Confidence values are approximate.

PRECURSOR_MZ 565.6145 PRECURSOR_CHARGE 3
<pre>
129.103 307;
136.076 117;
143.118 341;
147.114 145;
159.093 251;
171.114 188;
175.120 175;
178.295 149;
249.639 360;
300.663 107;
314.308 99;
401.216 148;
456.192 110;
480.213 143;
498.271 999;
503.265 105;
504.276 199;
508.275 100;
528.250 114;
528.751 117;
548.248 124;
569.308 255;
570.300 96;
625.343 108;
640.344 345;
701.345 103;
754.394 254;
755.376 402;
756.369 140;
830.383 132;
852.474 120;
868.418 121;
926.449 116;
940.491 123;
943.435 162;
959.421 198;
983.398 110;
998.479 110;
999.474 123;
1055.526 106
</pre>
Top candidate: KYGGPPPGWDAAPPER
Posterior probability: 0.99
Modifications: none
Intensity explained: 54%
Bond coverage: 10 of 15
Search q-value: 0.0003
Source protein: APOBEC1 complementation factor (A1CF, Q9NQ94)
Residues: 39-54
Peak identities: imm Y = 136.076, imm W = 159.093, y1 = 175.120, y4 2+ = 249.639, b6 2+ = 300.663, y3 = 401.216, internal-PGWD = 456.192, y4 = 498.271, b5 = 503.265, b10 2+ = 528.250, b10 2+ isotope = 528.751, y5 = 569.308, y6 = 640.344, b8 = 754.394, y7 = 755.376, y9 = 998.479, y9 isotope = 999.474

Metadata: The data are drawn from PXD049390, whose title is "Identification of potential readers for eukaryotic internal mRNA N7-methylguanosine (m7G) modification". In terms of species, the sample is from Homo sapiens. Recorded for this sample: strain: HepG2; material: cell lysate; extract: biotinylated RNA probe streptavidin pull-down; fraction: gel band 04. Protein cleavage by trypsin. Instrument used: Orbitrap Fusion Lumos.